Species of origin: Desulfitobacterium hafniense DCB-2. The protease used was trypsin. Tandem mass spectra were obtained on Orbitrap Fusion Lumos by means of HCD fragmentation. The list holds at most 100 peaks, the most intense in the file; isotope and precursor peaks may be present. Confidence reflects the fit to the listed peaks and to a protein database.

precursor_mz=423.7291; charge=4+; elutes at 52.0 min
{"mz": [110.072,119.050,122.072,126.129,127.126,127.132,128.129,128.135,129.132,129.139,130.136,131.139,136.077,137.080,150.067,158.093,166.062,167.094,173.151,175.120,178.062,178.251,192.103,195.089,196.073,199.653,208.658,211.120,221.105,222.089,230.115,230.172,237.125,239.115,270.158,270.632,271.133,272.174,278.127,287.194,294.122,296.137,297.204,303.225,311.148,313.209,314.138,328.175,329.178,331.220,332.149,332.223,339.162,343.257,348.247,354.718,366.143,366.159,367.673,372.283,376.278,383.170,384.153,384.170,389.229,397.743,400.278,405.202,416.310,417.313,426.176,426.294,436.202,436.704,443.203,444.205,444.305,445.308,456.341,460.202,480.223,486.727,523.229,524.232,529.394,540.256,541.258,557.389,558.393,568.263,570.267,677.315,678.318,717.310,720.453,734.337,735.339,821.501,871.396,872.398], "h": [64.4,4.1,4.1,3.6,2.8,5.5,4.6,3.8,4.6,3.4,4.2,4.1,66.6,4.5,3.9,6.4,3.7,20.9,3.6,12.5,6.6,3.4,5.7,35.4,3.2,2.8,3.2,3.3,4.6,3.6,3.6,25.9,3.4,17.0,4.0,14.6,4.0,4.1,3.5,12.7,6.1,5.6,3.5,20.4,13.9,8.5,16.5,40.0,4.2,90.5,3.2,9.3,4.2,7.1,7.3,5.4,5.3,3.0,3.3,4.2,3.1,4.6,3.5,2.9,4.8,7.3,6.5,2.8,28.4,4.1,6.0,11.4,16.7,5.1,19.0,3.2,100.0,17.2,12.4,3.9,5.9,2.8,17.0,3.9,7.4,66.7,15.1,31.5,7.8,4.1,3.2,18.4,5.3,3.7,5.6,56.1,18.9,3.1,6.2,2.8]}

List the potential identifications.
  [TMT6plex]-TIIYTHGHPDH[Oxidation]R [very likely]

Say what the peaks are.
y1 175.120; y2 328.175; y3 443.203; y4 540.256; y4 2+ 270.632; y5 677.315; y5 2+ 339.162; y6 734.337; y6 2+ 367.673; y7 871.396; y7 2+ 436.202; y8 2+ 486.727; y9 2+ 568.263; b1 331.220; b2 444.305; b3 557.389; b4 720.453; b5 821.501; y1-NH3 158.093; y2-NH3 311.148; y3-NH3 426.176; y4-NH3 523.229; y6-NH3 717.310; b2-H2O 426.294; a1 303.225; a2 416.310; a3 529.394; int HG-CO 167.094; int HG 195.089; int TH-CO 211.120; int TH-H2O 221.105; int TH 239.115; int THG-H2O 278.127; int THG 296.137; int HGH 332.149; int PDH[Oxidation] 366.143; imm(H) 110.072; imm(Y) 136.077; tag ion 230.172; reporter 126.129; reporter 127.126; reporter 127.132; reporter 128.129; reporter 128.135; reporter 129.132; reporter 129.139; reporter 130.136; reporter 131.139; imm(Y) iso1 137.080; y4 2+ iso1 271.133; y2 iso1 329.178; b1 iso1 332.223; a2 iso1 417.313; y7 2+ iso1 436.704; y3 iso1 444.205; b2 iso1 445.308; y4-NH3 iso1 524.232; y4 iso1 541.258; b3 iso1 558.393; y5 iso1 678.318; y6 iso1 735.339; y7 iso1 872.398